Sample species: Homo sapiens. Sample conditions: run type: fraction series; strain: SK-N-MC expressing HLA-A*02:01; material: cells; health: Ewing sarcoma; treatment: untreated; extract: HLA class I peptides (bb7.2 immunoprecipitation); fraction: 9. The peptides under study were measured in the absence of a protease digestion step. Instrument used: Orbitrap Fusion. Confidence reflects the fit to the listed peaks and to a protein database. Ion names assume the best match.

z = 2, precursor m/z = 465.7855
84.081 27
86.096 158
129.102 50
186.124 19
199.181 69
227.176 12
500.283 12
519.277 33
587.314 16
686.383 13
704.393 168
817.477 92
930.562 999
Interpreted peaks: prec at 930.562 | y7 at 704.393 | Imm-L/I at 86.096 | y8 at 817.477 | a2 at 199.181 | y5 at 519.277 | Imm-K-NH3 at 84.081 | y7-H2O at 686.383 | b2 at 227.176
Proposed peptide: IIGKKGESV
Posterior probability: 90%
Modifications: none
Precursor mass error: +2.0 ppm
Bond coverage: 3 of 8